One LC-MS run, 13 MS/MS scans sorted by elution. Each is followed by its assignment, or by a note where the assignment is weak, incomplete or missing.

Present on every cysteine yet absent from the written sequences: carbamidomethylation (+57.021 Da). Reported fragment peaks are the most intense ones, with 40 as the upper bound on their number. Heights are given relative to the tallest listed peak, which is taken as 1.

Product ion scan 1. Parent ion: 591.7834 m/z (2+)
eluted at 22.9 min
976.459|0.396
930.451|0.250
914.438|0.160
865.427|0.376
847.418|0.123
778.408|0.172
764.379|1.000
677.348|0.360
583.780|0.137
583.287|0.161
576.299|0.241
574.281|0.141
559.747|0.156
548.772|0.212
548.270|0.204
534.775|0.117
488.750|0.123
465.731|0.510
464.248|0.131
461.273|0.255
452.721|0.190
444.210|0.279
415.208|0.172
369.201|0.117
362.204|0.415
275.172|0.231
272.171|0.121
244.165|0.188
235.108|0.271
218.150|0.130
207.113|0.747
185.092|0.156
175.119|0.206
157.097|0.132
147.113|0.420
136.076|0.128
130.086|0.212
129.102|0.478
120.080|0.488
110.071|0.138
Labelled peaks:
y_1 147.113
y_2 218.150
y_3 275.172
y_4 362.204
y_5 461.273
y_6 576.299
y_7 677.348
y_8 764.379
y_9 865.427
y_11^2 548.270
b_2 235.108
y_1-H2O 129.102
y_1-NH3 130.086
y_9-H2O 847.418
y_10-H2O 930.451
y_10-H2O^2 465.731
a_2 207.113
internal T[Dehydrated]T-CO 157.097
internal T[Dehydrated]T 185.092
imm F 120.080
y_11^2 13C 548.772
Plausible peptides: {"SFT[Dehydrated]TSTDVSGAK": "leaning", "SFTT[Dehydrated]STDVSGAK": "doubtful"}
The site of the modification is ambiguous.

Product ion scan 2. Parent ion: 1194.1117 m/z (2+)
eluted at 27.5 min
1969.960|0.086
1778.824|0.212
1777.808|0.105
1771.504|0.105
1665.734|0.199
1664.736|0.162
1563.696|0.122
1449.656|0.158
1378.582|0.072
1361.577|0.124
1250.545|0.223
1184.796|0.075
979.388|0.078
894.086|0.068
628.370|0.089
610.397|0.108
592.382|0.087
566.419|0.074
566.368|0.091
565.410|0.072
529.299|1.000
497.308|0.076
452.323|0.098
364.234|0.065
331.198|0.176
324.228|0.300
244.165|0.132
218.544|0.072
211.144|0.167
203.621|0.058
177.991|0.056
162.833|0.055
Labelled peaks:
y_2 244.165
y_3 331.198
y_5 529.299
y_6 628.370
y_12 1250.545
y_13 1378.582
y_14 1449.656
y_15 1563.696
y_16 1664.736
y_17 1777.808
b_5 497.308
b_6 610.397
y_13-NH3 1361.577
b_6-H2O 592.382
internal PL 211.144
internal PLI 324.228
internal KPLI 452.323
y_16 13C 1665.734
y_17 13C 1778.824
Plausible peptides: {"GTKPLIITNAQGSCGCTVPTSPK": "confident"}
Monoisotopic mass: 2386.1985 Da | Intensity explained: 79% | Order taken from the database: G1-L5, G12-T17, P19-T20, P22-K23

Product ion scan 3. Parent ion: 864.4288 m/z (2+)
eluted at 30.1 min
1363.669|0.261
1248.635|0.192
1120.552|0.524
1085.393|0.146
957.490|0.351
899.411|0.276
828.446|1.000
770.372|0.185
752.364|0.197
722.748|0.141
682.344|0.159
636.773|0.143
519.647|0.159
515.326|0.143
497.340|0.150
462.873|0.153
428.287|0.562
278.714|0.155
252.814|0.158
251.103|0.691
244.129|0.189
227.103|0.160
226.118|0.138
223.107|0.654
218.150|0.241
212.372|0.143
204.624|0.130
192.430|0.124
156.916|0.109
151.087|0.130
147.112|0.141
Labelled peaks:
y_1 147.112
y_2 218.150
y_4 428.287
y_8 828.446
y_9 957.490
y_10 1120.552
y_12 1363.669
y_12^2 682.344
b_2 251.103
b_6 770.372
b_7 899.411
b_6-H2O 752.364
a_2 223.107
internal EP 227.103
internal DK 244.129
Plausible peptides: {"SYLDKYEPESSPLAK via the M+1 peak": "confident"}
Monoisotopic mass: 1725.8461 Da | Intensity explained: 71% | Order taken from the database: S1-Y2, D4-K5, P8-S11, P12-L13

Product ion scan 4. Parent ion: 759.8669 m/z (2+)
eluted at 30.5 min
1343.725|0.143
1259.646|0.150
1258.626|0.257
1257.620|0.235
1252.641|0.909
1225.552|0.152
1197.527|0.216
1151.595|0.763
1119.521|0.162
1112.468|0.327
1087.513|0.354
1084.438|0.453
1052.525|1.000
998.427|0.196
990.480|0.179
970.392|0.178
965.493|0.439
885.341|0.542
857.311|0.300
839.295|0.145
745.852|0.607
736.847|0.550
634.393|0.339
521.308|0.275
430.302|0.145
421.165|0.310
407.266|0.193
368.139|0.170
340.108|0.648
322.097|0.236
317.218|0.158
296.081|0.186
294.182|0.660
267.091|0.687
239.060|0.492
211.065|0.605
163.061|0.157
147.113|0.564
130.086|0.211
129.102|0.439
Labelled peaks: nothing assigned
Plausible peptides: no confident match

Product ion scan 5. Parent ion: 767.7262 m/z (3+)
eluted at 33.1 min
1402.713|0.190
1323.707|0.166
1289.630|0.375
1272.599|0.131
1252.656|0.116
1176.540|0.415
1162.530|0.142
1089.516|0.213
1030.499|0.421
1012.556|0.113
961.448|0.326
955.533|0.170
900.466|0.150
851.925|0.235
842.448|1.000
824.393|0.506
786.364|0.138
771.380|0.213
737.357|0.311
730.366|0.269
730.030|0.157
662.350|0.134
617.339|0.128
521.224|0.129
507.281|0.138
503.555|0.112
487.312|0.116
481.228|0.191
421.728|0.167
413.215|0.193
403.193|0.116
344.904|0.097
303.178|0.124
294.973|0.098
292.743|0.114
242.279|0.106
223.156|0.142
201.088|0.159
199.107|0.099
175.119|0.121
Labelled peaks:
y_1 175.119
y_6 737.357
y_7 824.393
y_8 961.448
y_8^2 481.228
y_9 1089.516
y_10 1176.540
y_11 1289.630
y_12 1402.713
y_14^2 851.925
y_17^2 1030.499
y_18^3 730.030
b_8 1012.556
y_11-NH3 1272.599
b_11-NH3 1323.707
b_11-NH3^2 662.350
internal DELY 521.224
y_18^3 13C 730.366
Plausible peptides: {"LKDELYHIISQHSGQSFE[Methyl]R": "fairly confident"}
Monoisotopic mass: 2300.1549 Da | Intensity explained: 53% | Order taken from the database: D3-L5, Y6-H7, G14-E18

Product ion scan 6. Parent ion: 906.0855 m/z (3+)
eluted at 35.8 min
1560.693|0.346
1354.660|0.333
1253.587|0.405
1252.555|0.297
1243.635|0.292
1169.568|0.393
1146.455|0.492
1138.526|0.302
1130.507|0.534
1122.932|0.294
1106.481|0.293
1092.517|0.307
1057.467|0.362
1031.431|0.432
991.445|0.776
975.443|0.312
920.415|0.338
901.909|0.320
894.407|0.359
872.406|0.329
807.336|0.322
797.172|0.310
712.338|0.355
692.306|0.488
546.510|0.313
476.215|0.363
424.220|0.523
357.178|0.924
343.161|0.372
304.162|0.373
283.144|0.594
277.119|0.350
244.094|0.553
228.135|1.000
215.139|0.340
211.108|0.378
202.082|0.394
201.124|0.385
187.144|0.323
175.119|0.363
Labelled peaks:
y_3 424.220
y_8 1031.431
y_9 1146.455
y_15^2 901.909
y_16^2 975.443
y_18^2 1130.507
b_2 228.135
b_3 357.178
b_2-NH3 211.108
b_10-H2O 1253.587
internal NEV 343.161
Plausible peptides: {"LNEVFYFDKDGLKDGDCFQYNK via the M+1 peak": "fairly confident"}
Monoisotopic mass: 2714.2323 Da | Intensity explained: 34% | Order taken from the database: L1-N2, F5-Y6, D8-K13, G15-Q19, Y20-K22

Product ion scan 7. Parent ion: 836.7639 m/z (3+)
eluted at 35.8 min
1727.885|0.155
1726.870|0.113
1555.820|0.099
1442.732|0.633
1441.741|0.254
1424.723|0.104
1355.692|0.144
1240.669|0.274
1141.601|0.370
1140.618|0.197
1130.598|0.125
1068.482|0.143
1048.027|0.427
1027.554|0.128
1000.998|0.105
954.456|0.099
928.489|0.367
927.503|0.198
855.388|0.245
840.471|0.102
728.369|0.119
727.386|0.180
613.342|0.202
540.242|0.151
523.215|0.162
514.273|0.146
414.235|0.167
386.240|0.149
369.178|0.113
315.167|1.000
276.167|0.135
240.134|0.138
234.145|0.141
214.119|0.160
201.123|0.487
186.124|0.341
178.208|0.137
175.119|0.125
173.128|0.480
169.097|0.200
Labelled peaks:
y_1 175.119
y_2 276.167
y_4 514.273
y_5 613.342
y_6 728.369
y_8 928.489
y_9 1027.554
y_10 1141.601
y_11 1240.669
y_12 1355.692
y_13 1442.732
y_14 1555.820
y_16 1726.870
y_20^2 1048.027
b_2 201.123
b_3 315.167
b_4 414.235
y_13-H2O 1424.723
a_2 173.128
a_4 386.240
internal PA 169.097
internal VN-CO 186.124
internal VN 214.119
internal PAA 240.134
internal PAAE 369.178
internal PAAEGN 540.242
y_16 13C 1727.885
Plausible peptides: {"TVNVPAAEGNISDVNVSIN[Deamidated]VTHTR": "tentative", "TVNVPAAEGNISDVN[Deamidated]VSINVTHTR": "doubtful"}
The site of the modification is ambiguous.

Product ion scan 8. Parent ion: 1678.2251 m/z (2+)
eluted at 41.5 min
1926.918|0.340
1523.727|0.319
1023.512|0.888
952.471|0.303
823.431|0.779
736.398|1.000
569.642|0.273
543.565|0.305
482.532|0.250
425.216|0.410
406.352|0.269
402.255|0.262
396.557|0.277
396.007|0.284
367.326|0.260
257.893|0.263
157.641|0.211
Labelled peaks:
y_3 425.216
y_6 736.398
y_7 823.431
y_8 952.471
y_9 1023.512
y_14 1523.727
Plausible peptides: {"DTN[Deamidated]GNGIGDVCEGLDQGEGNETVAESPLTSYR": "doubtful", "DTNGN[Deamidated]GIGDVCEGLDQGEGNETVAESPLTSYR": "doubtful"}

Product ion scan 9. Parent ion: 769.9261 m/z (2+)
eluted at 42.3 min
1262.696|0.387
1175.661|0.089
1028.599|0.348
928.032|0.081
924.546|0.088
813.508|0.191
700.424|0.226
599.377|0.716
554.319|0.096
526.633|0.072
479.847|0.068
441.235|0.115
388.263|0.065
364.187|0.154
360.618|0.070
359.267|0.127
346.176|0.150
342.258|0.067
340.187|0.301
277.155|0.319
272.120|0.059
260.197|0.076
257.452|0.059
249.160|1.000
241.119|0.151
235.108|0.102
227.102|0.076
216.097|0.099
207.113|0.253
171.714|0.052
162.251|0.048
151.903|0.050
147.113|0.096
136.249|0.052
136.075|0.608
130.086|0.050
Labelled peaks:
y_1 147.113
y_2 260.197
y_3 359.267
y_5 599.377
y_6 700.424
y_7 813.508
y_9 1028.599
y_10 1175.661
y_11 1262.696
b_2 277.155
b_3 364.187
y_1-NH3 130.086
y_8-NH3 924.546
b_3-H2O 346.176
a_2 249.160
internal SF-CO 207.113
internal SQ 216.097
internal SF 235.108
internal PE[Methyl] 241.119
internal PE[Methyl]V 340.187
internal TPE[Methyl]V 441.235
imm Y 136.075
Plausible peptides: {"YISFSQLTPE[Methyl]VIK": "fairly confident"}
Monoisotopic mass: 1537.8392 Da | Intensity explained: 86% | Order taken from the database: Y1-I2, S5-Q6, P9-E10

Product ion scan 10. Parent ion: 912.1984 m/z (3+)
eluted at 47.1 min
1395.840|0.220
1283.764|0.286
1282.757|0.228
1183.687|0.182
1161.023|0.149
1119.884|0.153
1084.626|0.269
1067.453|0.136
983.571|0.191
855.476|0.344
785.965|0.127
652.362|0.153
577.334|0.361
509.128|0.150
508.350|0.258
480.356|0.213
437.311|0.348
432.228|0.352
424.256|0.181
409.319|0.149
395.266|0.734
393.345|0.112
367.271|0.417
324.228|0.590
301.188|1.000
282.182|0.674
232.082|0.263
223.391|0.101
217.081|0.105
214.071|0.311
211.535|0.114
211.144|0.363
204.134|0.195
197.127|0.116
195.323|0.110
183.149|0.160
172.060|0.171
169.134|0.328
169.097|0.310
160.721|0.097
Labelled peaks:
y_2 204.134
y_3 301.188
y_4 432.228
y_9 855.476
y_10 983.571
y_11 1084.626
y_12 1183.687
y_13 1282.757
y_14 1395.840
b_2 169.097
b_3 282.182
b_4 395.266
b_5 508.350
a_4 367.271
a_5 480.356
internal PL-CO 183.149
internal PL 211.144
internal ES 217.081
internal PLL 324.228
internal PAAAI 424.256
internal PLLI 437.311
y_13 13C 1283.764
Plausible peptides: {"APLLIVGAESTLSSIVVTKPAAAIMPGK": "fairly confident"}
Monoisotopic mass: 2733.5714 Da | Intensity explained: 71% | Order taken from the database: A1-P2, V6-S14, P20-I24, G27-K28

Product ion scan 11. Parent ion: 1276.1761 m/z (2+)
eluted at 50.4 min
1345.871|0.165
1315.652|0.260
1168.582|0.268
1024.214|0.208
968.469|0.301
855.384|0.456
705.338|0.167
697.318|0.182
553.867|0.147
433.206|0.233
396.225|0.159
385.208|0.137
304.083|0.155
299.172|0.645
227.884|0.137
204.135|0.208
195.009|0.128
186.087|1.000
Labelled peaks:
y_2 204.135
y_5 433.206
y_7 697.318
y_9 855.384
y_10 968.469
y_12 1168.582
y_13 1315.652
b_2 186.087
b_3 299.172
Plausible peptides: {"GQILPISQNTALFSLLGTTYGGDGK": "fairly confident"}
Monoisotopic mass: 2550.3330 Da | Intensity explained: 72% | Order taken from the database: G1-Q2, L4-L12, S14-L15, G17-T18, T19-Y20, G21-D23, G24-K25

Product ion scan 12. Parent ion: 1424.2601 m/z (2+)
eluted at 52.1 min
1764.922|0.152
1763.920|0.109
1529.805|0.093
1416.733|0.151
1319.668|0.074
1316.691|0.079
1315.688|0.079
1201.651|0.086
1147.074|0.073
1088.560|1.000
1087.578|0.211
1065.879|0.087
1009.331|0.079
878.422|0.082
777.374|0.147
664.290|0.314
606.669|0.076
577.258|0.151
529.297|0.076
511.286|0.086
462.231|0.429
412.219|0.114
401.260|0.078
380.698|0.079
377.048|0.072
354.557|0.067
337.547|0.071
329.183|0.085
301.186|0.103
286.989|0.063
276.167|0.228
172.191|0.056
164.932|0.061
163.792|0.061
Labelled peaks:
y_2 276.167
y_4 462.231
y_5 577.258
y_6 664.290
y_7 777.374
y_8 878.422
y_10 1088.560
y_11 1201.651
y_12 1315.688
y_13 1416.733
y_14 1529.805
y_16 1763.920
b_4 329.183
b_6 529.297
b_6-H2O 511.286
a_4 301.186
y_12 13C 1316.691
y_16 13C 1764.922
Plausible peptides: {"GTGLVTINGTGISFITNIPLTISN[Deamidated]GETR": "confident"}
Monoisotopic mass: 2846.5026 Da | Intensity explained: 72% | Order taken from the database: G1-L4, V5-T6, I7-I12, S13-F14, P19-L20, G25-E26, T27-R28

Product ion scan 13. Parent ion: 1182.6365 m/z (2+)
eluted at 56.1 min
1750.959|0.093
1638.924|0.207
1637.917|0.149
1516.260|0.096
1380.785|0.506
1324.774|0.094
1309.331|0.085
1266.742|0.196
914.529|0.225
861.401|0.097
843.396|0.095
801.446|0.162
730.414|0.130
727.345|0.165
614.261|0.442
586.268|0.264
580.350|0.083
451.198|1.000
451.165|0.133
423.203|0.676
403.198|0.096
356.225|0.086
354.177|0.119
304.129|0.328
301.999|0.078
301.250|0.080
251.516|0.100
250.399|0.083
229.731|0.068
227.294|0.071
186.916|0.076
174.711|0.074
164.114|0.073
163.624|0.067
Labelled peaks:
y_6 730.414
y_7 801.446
y_8 914.529
y_12 1266.742
y_14 1380.785
y_17 1637.917
b_3 304.129
b_4 451.198
b_5 614.261
b_6 727.345
a_4 423.203
a_5 586.268
y_17 13C 1638.924
Plausible peptides: {"[Delta:H(2)C(2)]-YGGFYLGSIGGPAAILAQDNILK": "tentative"}

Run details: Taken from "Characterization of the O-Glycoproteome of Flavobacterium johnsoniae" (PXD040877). Species sampled: Flavobacterium johnsoniae UW101. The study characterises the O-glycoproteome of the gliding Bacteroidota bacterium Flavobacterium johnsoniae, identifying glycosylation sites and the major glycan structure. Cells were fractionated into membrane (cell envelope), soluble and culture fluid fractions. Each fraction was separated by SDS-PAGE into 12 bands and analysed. Conditions of this sample: strain: UW101; extract: SDS-PAGE gel bands, trypsin digest. Proteolysis was carried out with trypsin. Spectrometer: Orbitrap Fusion Lumos.